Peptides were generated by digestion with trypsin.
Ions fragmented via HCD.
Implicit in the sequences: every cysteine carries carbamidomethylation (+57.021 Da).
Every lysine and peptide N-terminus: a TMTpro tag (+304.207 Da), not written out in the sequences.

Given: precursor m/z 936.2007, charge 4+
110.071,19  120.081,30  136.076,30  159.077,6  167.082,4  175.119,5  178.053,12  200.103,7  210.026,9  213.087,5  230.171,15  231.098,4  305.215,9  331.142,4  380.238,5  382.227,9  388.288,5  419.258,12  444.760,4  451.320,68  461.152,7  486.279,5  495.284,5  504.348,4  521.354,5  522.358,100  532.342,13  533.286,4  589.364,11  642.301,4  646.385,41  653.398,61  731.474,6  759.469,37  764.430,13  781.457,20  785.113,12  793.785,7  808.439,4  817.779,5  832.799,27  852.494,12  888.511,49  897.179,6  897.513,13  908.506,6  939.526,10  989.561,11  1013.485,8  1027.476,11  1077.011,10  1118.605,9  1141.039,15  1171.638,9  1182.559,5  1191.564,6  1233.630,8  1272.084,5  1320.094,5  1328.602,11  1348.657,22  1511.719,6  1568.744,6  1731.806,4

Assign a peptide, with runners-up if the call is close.
NLGGLETEDDYGYQGHVQTCNFSAQMAK (firm)

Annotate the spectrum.
110.071 = imm H, 120.081 = imm F, 136.076 = imm Y, 159.077 = internal SA, 200.103 = internal AQ, 213.087 = internal ET-H2O, 231.098 = internal ET, 305.215 = cleaved tag, 331.142 = internal AQM, 419.258 = b1, 451.320 = y1, 461.152 = internal TEDD, 504.348 = a2, 522.358 = y2, 532.342 = b2, 589.364 = b3, 646.385 = b4, 653.398 = y3, 731.474 = a5, 759.469 = b5, 764.430 = y4-NH3, 781.457 = y4, 852.494 = y5, 888.511 = b6, 939.526 = y6, 989.561 = b7, 1027.476 = b16²⁺, 1077.011 = b17²⁺, 1118.605 = b8, 1141.039 = b18²⁺, 1182.559 = b19-H2O²⁺, 1191.564 = b19²⁺, 1233.630 = b9, 1320.094 = b21-NH3²⁺, 1328.602 = b21²⁺, 1348.657 = b10, 1511.719 = b11, 1568.744 = b12, 1731.806 = b13

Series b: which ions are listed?
b1, b2, b3, b4, b5, b6, b7, b8, b9, b10, b11, b12, b13, b16, b17, b18, b19 and b21.

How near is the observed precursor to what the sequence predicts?
Theoretical m/z = 936.1997, thus error = +1.1 ppm.

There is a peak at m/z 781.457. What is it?
The annotation at m/z 781.457 is y4, which stands for the last 4 residues (QMAK), charge 1+.